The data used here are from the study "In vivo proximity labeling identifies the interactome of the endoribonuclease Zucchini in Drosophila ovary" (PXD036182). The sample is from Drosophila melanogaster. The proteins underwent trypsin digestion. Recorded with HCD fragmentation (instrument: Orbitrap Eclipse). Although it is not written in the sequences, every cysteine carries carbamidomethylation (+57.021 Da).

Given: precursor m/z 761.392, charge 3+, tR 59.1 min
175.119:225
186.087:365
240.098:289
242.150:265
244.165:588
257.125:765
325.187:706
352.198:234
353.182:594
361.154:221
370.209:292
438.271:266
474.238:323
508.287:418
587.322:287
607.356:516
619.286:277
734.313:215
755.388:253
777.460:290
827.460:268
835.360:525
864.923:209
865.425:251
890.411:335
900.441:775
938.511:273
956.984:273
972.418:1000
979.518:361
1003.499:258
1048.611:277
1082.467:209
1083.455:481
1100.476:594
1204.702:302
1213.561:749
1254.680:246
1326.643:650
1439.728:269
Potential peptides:
#1 QGALIASAMILIQHTDQSCPK - 0.99
PTMs: only the fixed ones
Monoisotopic mass: 2281.1559 Da
Backbone bonds with an ion: 14 of 20
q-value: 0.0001
Protein: 26S proteasome non-ATPase regulatory subunit 1 (Rpn2, Q9V3P6)
Position in protein: 701-721
Taxon: Drosophila melanogaster
Precursor neutral mass: 2281.154 Da
Peak identities:
244.165: y2
619.286: y5
734.313: y6
835.360: y7
972.418: y8
1100.476: y9
1213.561: y10
1326.643: y11
1439.728: y12
864.923: y15^2
900.441: y16^2
956.984: y17^2
186.087: b2
257.125: b3
370.209: b4
1082.467: y9-18
1083.455: y9-17
240.098: b3-17
352.198: b4-18
353.182: b4-17
938.511: b10-18
755.388: prec-18^3
242.150: int IQ
361.154: int ASAM
865.425: y15^2 13C